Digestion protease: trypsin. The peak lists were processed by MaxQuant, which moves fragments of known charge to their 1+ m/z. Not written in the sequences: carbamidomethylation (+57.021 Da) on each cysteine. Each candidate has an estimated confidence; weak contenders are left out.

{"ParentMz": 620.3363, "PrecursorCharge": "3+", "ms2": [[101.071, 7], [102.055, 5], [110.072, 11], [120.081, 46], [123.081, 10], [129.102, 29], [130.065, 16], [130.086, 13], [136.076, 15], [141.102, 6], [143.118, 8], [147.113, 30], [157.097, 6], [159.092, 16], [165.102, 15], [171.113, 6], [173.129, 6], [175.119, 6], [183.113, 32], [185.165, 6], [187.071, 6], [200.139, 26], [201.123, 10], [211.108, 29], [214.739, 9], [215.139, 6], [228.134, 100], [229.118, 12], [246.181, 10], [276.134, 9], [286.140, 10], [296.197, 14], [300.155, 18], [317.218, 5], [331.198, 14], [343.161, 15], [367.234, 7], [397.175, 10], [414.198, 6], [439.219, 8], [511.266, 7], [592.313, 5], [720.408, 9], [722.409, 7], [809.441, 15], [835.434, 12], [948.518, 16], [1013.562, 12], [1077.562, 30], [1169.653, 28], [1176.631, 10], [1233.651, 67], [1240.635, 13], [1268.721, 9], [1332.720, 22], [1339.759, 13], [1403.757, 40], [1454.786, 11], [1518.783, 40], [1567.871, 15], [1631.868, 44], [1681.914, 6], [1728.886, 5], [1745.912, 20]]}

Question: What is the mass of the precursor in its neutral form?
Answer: 1857.987 Da, the result of (m/z minus 1.00728) times 3.

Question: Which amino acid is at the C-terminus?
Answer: K, that is, lysine.

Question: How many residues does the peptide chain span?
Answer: 17 amino acid residues.

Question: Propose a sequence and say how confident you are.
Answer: LNLDAVGVELDKM[+15.9949]QAVK
ID confidence: confident
Other possibilities: none found

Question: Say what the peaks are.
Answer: 101.071 is Imm-Q, 102.055 is Imm-E, 129.102 is y1-H2O, 130.086 is y1-NH3, 143.118 is int AV-CO, 147.113 is y1, 157.097 is int VG, 171.113 is int AV, 187.071 is int DA, 200.139 is a2, 201.123 is int LD-CO, 211.108 is b2-NH3, 228.134 is b2, 229.118 is int LD, 246.181 is y2, 286.140 is int DAV, 300.155 is int LDA, 317.218 is y3, 343.161 is int NLD, 414.198 is int NLDA, 439.219 is b4-NH3, 592.313 is y5, 720.408 is y6, 835.434 is y7, 948.518 is y8, 1013.562 is y9-CH4SO, 1077.562 is y9, 1169.653 is y11-CH4SO, 1176.631 is y10, 1233.651 is y11, 1268.721 is y12-CH4SO, 1332.720 is y12, 1339.759 is y13-CH4SO, 1403.757 is y13, 1454.786 is y14-CH4SO, 1518.783 is y14, 1567.871 is y15-CH4SO, 1631.868 is y15, 1681.914 is y16-CH4SO, 1728.886 is y16-NH3, 1745.912 is y16

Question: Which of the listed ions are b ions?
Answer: b2.

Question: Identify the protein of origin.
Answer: Glutathione reductase (LOC104234154, A0A1U7X1E6, Nicotiana sylvestris), residues 321 to 337; number of other genes with the same peptide: 2.

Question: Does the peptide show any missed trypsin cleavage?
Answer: After K12; 1 in total.